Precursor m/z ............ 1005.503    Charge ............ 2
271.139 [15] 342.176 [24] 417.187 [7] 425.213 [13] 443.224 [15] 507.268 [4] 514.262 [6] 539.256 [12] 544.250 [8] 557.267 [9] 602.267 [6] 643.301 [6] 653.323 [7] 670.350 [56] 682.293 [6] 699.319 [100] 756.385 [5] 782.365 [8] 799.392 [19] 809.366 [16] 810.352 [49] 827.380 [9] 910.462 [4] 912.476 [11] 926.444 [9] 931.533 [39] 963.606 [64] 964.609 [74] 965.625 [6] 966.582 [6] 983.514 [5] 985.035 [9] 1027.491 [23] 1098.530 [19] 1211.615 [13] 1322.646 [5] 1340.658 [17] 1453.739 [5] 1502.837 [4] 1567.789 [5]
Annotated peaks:
* 271.14 = b(2)
* 342.18 = b(3)
* 417.19 = y(3)
* 425.21 = b(4)-H2O
* 443.22 = b(4)
* 539.26 = b(5)-H2O
* 544.25 = int. PGQNF
* 557.27 = b(5)
* 602.27 = y(5)
* 653.32 = b(6)-NH3
* 670.35 = b(6)
* 682.29 = y(6)-NH3
* 699.32 = y(6)
* 782.37 = b(7)-NH3
* 799.39 = b(7)
* 810.35 = y(7)-NH3
* 827.38 = y(7)
* 912.48 = b(8)
* 926.44 = y(8)
* 983.51 = b(9)
* 1027.49 = y(9)
* 1098.53 = y(10)
* 1211.62 = y(11)
* 1322.65 = y(12)-H2O
* 1340.66 = y(12)
* 1453.74 = y(13)
* 1567.79 = y(14)
Candidates, best first:
* [Carbamyl]-LNATNIELATVQPGQNFH (prob. 99%)
Modifications: carbamylation on the N-terminus | Monoisotopic mass: 2008.9967 Da | Intensity explained: 66%

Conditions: The sample originates from Homo sapiens. The sample: strain: BT-474; material: cultured breast cancer cells; extract: full proteome, hydrophilic strong anion exchange fractionation; fraction: 9. Precursors were fragmented using HCD.